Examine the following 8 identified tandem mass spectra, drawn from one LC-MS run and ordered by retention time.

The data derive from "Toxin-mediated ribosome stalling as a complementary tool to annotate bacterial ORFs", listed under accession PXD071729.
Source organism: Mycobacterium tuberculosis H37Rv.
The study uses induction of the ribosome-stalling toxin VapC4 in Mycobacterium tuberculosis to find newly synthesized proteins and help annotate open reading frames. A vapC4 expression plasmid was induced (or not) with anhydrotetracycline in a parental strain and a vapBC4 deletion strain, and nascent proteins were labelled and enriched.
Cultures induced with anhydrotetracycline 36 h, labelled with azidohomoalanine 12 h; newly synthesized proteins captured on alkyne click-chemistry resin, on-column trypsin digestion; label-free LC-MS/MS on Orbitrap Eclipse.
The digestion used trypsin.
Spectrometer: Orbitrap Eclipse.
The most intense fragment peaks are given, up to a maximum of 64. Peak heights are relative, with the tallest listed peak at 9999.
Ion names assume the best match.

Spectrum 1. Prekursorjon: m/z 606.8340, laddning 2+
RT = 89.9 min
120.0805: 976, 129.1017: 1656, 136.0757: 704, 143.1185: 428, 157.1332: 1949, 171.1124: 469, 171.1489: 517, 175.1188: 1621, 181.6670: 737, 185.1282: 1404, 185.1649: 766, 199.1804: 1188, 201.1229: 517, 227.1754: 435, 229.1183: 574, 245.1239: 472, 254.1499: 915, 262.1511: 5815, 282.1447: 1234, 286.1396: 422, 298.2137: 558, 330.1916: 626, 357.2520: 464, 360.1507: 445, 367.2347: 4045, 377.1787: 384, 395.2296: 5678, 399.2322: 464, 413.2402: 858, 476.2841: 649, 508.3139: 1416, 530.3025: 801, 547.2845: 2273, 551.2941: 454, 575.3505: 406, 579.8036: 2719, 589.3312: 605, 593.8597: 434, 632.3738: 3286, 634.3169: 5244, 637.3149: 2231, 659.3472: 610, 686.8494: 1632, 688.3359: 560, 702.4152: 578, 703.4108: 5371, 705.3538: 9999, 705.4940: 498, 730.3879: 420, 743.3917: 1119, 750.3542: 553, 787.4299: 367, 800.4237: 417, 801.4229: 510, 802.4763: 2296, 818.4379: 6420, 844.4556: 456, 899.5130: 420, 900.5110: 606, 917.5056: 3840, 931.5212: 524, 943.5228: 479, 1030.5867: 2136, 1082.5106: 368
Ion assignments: 175.1188 -> y1 +R, 262.1511 -> y2 +S, 377.1787 -> y3 +D, 547.2845 -> y5 +GL, 634.3169 -> y6 +S, 705.3538 -> y7 +A, 818.4379 -> y8 +L, 931.5212 -> y9 +I, 1030.5867 -> y10 +V, 282.1447 -> b3 +(-17.03)-QAV, 395.2296 -> b4 +I, 508.3139 -> b5 +L, 245.1239 -> y2-NH3, 360.1507 -> y3-NH3, 800.4237 -> y8-H2O, 254.1499 -> a3, 367.2347 -> a4, 143.1185 -> internal-AV-CO, 157.1332 -> internal-LA-CO, 171.1124 -> internal-AV, 185.1282 -> internal-LA, 199.1804 -> internal-IL-CO, 201.1229 -> internal-LD-CO, 227.1754 -> internal-IL, 229.1183 -> internal-LD, 286.1396 -> internal-GLD, 298.2137 -> internal-ILA
Peptide candidates:
1. (-17.03)-QAVILASGLDSR | 0.99
Calculated monoisotopic mass: 1211.6510 Da

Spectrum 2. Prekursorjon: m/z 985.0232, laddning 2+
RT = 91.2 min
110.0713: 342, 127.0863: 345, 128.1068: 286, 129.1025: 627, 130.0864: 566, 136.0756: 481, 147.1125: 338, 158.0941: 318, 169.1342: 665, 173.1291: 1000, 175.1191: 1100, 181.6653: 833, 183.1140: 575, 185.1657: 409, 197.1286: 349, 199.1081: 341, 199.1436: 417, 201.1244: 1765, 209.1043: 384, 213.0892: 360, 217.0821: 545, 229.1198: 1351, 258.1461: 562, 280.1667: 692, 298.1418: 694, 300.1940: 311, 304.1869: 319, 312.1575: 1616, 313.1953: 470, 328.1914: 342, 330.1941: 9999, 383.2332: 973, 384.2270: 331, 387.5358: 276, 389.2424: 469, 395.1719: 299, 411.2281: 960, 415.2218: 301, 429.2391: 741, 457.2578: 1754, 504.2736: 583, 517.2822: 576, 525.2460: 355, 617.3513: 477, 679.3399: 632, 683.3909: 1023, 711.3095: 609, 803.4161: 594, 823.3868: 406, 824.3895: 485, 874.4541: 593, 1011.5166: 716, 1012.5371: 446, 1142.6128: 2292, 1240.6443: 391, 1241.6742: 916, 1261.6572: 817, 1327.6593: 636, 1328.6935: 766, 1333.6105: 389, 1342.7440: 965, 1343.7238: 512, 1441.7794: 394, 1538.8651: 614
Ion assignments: 147.1125 -> y1 +K, 389.2424 -> y3 +LE, 504.2736 -> y4 +D, 617.3513 -> y5 +I, 803.4161 -> y7 +AD, 874.4541 -> y8 +A, 1011.5166 -> y9 +H, 1240.6443 -> y11 +TQ, 1327.6593 -> y12 +S, 229.1198 -> b2 +LD, 429.2391 -> b4 +TV, 129.1025 -> y1-H2O, 130.0864 -> y1-NH3, 258.1461 -> y2-H2O, 312.1575 -> b3-H2O, 411.2281 -> b4-H2O, 201.1244 -> a2, 300.1940 -> internal-TVV, 395.1719 -> internal-HAAD, 415.2218 -> internal-DTVV, 110.0713 -> immonium H
Peptide candidates:
1. LDTVVISTQHAADIDLEK isolated at M+1 | 0.90
Calculated monoisotopic mass: 1967.0211 Da

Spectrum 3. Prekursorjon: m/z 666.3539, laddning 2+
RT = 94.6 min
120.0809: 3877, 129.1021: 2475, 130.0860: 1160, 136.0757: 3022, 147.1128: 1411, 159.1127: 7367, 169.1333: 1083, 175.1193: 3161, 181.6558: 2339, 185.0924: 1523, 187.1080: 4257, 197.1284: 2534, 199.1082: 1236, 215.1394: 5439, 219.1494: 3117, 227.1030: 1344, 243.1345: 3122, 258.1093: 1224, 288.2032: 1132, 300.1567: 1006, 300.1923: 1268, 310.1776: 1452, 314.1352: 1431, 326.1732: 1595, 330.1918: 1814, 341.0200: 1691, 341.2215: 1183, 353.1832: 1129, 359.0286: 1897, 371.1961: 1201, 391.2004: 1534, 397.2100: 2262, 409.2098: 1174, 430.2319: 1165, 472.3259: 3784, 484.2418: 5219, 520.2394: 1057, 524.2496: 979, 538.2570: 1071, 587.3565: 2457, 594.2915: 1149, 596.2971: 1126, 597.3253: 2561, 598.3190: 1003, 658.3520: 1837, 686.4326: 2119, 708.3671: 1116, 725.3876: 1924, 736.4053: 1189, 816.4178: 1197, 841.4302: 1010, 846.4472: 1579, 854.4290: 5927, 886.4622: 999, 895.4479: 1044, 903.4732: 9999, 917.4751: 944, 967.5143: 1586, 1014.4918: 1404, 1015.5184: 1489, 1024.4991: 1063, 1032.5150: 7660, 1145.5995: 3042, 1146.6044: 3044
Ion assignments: 175.1193 -> y1 +R, 288.2032 -> y2 +I, 472.3259 -> y4 +AL, 587.3565 -> y5 +D, 846.4472 -> y7 +C(+57.02)V, 903.4732 -> y8 +G, 1032.5150 -> y9 +E, 1145.5995 -> y10 +I, 187.1080 -> b2 +SV, 300.1923 -> b3 +I, 159.1127 -> a2, 300.1567 -> internal-IEG, 1146.6044 -> y10 isotope
Peptide candidates:
1. SVIEGC(+57.02)VDALIR | 0.99
Calculated monoisotopic mass: 1330.6915 Da
Likely co-fragmented peptide: ELTTEIDNNIEQISSYK (3+), giving 147.1128 -> y1, 243.1345 -> b2, 310.1776 -> y2, 397.2100 -> y3, 484.2418 -> y4, 597.3253 -> y5, 725.3876 -> y6, 854.4290 -> y7, 967.5143 -> y8

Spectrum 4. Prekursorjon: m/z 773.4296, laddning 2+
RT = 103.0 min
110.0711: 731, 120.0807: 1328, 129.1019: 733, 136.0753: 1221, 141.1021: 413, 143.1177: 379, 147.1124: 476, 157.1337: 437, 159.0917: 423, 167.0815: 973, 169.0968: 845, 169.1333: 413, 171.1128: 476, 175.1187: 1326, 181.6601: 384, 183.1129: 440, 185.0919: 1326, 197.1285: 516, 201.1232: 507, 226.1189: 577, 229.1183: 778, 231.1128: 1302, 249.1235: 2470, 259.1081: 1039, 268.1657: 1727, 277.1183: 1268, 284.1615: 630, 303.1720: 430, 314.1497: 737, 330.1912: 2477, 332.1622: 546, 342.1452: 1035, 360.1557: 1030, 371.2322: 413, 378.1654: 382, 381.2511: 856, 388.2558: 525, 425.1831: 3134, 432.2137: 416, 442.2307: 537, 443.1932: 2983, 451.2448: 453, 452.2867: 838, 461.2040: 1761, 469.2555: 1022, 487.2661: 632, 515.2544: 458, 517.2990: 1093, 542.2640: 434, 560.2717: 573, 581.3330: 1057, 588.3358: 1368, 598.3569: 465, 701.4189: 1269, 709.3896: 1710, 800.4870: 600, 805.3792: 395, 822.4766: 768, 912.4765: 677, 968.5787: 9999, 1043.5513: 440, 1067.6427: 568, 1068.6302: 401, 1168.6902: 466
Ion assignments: 147.1124 -> y1 +K, 388.2558 -> y3 +QL, 517.2990 -> y4 +E, 588.3358 -> y5 +A, 701.4189 -> y6 +L, 800.4870 -> y7 +V, 968.5787 -> y9 +PA, 1067.6427 -> y10 +V, 1168.6902 -> y11 +T, 277.1183 -> b2 +EF, 378.1654 -> b3 +T, 129.1019 -> y1-H2O, 371.2322 -> y3-NH3, 259.1081 -> b2-H2O, 360.1557 -> b3-H2O, 461.2040 -> b4-H2O, 560.2717 -> b5-H2O, 249.1235 -> a2, 141.1021 -> internal-PA-CO, 143.1177 -> internal-AV-CO, 169.0968 -> internal-PA, 169.1333 -> internal-VP-CO, 171.1128 -> internal-AV, 183.1129 -> internal-TV-H2O, 197.1285 -> internal-VP, 201.1232 -> internal-TV, 268.1657 -> internal-VPA, 381.2511 -> internal-PAVL, 442.2307 -> internal-LAEQ, 452.2867 -> internal-PAVLA, 581.3330 -> internal-PAVLAE, 120.0807 -> immonium F
Peptide candidates:
1. EFTTVPAVLAEQLK | 0.99
Calculated monoisotopic mass: 1544.8450 Da

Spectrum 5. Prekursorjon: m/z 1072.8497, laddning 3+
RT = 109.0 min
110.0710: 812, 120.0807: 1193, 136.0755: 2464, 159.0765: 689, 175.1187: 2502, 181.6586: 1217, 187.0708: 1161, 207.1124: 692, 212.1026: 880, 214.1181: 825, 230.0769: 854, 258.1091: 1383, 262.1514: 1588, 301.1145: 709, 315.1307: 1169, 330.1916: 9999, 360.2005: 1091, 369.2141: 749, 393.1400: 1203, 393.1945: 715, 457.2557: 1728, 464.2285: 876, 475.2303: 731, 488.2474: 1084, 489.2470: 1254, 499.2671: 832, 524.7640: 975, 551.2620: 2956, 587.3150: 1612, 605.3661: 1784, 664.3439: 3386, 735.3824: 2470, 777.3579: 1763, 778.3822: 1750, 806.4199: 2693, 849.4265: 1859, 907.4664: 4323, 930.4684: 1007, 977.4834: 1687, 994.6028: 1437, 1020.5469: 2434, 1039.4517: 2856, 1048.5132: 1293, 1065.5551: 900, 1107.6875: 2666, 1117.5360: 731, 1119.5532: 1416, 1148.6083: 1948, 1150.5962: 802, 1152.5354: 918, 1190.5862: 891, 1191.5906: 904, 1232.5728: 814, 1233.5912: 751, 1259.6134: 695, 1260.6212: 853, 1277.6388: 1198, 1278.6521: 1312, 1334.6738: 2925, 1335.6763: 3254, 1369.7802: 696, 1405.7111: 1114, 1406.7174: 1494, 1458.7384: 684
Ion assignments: 175.1187 -> y1 +R, 262.1514 -> y2 +S, 393.1945 -> y3 +M, 464.2285 -> y4 +A, 551.2620 -> y5 +S, 735.3824 -> y7 +AL, 806.4199 -> y8 +A, 907.4664 -> y9 +T, 1020.5469 -> y10 +L, 1148.6083 -> y11 +Q, 1334.6738 -> y13 +GE, 1405.7111 -> y14 +A, 214.1181 -> b2 +VN, 664.3439 -> b6, 778.3822 -> b7 +N, 849.4265 -> b8 +A, 977.4834 -> b9 +Q, 489.2470 -> b9++, 1048.5132 -> b10 +A, 524.7640 -> b10++, 1119.5532 -> b11 +A, 1190.5862 -> b12 +A, 1277.6388 -> b13 +S, 1458.7384 -> y15-H2O, 1259.6134 -> b13-H2O, 1232.5728 -> b25-H2O++, 159.0765 -> internal-AS, 187.0708 -> internal-DA, 230.0769 -> internal-ND, 258.1091 -> internal-EQ, 301.1145 -> internal-NDA, 315.1307 -> internal-NEA, 393.1400 -> internal-YND, 110.0710 -> immonium H, 136.0755 -> immonium Y, 1191.5906 -> b12 isotope, 1260.6212 -> b13-H2O isotope, 1278.6521 -> b13 isotope, 1335.6763 -> y13 isotope, 1406.7174 -> y14 isotope
Peptide candidates:
1. VNEALHNAQAAASAYNDAAGEQLTAALSAMSR | 0.99
Calculated monoisotopic mass: 3215.5266 Da

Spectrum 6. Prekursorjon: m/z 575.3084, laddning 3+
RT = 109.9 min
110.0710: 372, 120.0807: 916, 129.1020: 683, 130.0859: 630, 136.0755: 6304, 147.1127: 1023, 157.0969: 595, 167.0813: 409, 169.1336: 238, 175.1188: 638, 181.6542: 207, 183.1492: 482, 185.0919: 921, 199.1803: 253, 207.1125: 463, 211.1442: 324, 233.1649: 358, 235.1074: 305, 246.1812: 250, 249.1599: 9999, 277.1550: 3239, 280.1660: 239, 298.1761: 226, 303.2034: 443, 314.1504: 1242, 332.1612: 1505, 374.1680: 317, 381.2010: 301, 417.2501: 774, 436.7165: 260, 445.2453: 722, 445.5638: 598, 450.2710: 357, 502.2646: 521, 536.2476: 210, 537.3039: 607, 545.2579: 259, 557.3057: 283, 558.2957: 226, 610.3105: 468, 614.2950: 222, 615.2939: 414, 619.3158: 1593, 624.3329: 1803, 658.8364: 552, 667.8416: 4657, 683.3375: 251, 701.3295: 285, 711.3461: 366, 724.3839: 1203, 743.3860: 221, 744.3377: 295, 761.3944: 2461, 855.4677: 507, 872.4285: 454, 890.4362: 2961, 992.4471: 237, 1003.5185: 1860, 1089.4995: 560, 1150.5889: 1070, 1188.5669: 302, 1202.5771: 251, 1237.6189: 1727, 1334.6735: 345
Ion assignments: 147.1127 -> y1 +K, 246.1812 -> y2 +V, 303.2034 -> y3 +G, 450.2710 -> y4 +F, 537.3039 -> y5 +S, 624.3329 -> y6 +S, 761.3944 -> y7 +H, 381.2010 -> y7++, 890.4362 -> y8 +E, 1003.5185 -> y9 +I, 502.2646 -> y9++, 1150.5889 -> y10 +F, 1237.6189 -> y11 +S, 619.3158 -> y11++, 1334.6735 -> y12 +P, 667.8416 -> y12++, 445.5638 -> y12+++, 724.3839 -> y13++ +L, 277.1550 -> b2 +YI, 129.1020 -> y1-H2O, 130.0859 -> y1-NH3, 743.3860 -> y7-H2O, 872.4285 -> y8-H2O, 436.7165 -> y8-H2O++, 610.3105 -> y11-H2O++, 658.8364 -> y12-H2O++, 249.1599 -> a2, 157.0969 -> internal-GV, 167.0813 -> internal-PS-H2O, 183.1492 -> internal-LP-CO, 185.0919 -> internal-PS, 207.1125 -> internal-SF-CO, 211.1442 -> internal-LP, 235.1074 -> internal-SF, 280.1660 -> internal-LPS-H2O, 298.1761 -> internal-LPS, 314.1504 -> internal-PSF-H2O, 332.1612 -> internal-PSF, 445.2453 -> internal-LPSF, 711.3461 -> internal-PSFIEH, 110.0710 -> immonium H, 120.0807 -> immonium F, 136.0755 -> immonium Y
Peptide candidates:
1. YILPSFIEHSSFGVK | 0.99
Calculated monoisotopic mass: 1722.8981 Da

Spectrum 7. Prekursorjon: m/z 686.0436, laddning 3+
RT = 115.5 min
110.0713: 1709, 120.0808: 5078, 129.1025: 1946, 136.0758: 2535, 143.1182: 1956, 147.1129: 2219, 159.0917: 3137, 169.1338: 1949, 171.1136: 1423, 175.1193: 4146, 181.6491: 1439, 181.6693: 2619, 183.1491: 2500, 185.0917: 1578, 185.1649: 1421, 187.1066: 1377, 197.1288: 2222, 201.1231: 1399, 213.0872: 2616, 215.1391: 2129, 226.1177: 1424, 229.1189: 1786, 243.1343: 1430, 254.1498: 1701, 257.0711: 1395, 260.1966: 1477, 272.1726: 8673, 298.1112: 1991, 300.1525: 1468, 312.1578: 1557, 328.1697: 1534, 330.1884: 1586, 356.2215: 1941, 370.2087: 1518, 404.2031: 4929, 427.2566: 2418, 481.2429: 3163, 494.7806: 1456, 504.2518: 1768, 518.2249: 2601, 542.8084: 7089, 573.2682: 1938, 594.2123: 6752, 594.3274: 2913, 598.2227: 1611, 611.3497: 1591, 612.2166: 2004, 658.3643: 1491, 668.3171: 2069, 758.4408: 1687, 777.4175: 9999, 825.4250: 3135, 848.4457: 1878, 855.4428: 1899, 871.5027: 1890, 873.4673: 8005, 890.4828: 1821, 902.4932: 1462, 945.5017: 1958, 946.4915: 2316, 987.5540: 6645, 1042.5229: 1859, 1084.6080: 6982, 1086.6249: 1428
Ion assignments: 147.1129 -> y1 +K, 260.1966 -> y2 +L, 777.4175 -> y6, 890.4828 -> y7 +L, 987.5540 -> y8 +P, 1084.6080 -> y9 +P, 542.8084 -> y9++, 370.2087 -> b4, 611.3497 -> b6 +QL, 129.1025 -> y1-H2O, 873.4673 -> y7-NH3, 481.2429 -> b5-NH3, 594.3274 -> b6-NH3, 855.4428 -> b8-H2O, 312.1578 -> internal-DVP, 518.2249 -> internal-PYQE, 120.0808 -> immonium F, 136.0758 -> immonium Y
Peptide candidates:
1. QGIAQLFDVPPLPYQELK | 0.90
Calculated monoisotopic mass: 2055.1041 Da

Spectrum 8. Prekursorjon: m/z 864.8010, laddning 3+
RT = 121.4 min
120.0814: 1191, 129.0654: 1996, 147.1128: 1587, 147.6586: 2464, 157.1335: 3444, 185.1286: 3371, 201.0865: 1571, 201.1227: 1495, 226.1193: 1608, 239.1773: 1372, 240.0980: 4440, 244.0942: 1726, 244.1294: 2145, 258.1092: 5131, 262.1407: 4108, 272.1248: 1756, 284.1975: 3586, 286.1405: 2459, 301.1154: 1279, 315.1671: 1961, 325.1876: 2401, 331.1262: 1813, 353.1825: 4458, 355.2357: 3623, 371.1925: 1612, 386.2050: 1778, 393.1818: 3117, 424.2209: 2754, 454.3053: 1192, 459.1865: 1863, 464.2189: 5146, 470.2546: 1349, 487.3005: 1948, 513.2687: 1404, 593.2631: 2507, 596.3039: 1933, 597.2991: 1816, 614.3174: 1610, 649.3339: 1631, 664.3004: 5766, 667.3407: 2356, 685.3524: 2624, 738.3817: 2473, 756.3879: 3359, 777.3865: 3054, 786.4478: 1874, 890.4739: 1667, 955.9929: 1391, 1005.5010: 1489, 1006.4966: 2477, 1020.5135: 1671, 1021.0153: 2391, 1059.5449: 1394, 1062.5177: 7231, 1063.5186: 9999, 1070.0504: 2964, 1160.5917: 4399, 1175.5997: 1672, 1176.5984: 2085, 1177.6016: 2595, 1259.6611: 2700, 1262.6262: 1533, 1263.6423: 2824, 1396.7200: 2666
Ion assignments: 487.3005 -> y4, 786.4478 -> y7 +IAD, 1059.5449 -> y10 +SAD, 1160.5917 -> y11 +T, 1259.6611 -> y12 +V, 1396.7200 -> y13 +H, 955.9929 -> y19++, 1020.5135 -> y20++ +E, 1070.0504 -> y21++ +V, 185.1286 -> b2 +AL, 284.1975 -> b3 +V, 355.2357 -> b4 +A, 454.3053 -> b5 +V, 157.1335 -> a2, 286.1405 -> internal-VEG, 1021.0153 -> y20++ isotope
Peptide candidates:
1. ALVAVVEGMVAGVHVTSADIADQLAR | 0.90
Calculated monoisotopic mass: 2591.3741 Da
Likely co-fragmented peptide: EQIAATAAISAGDQSIGDLIAEAMDK (3+), giving 147.1128 -> y1, 258.1092 -> b2, 262.1407 -> y2, 371.1925 -> b3, 393.1818 -> y3, 464.2189 -> y4, 513.2687 -> b5, 593.2631 -> y5, 614.3174 -> b6, 664.3004 -> y6, 685.3524 -> b7, 756.3879 -> b8, 777.3865 -> y7, 1062.5177 -> y10, 1175.5997 -> y11, 1262.6262 -> y12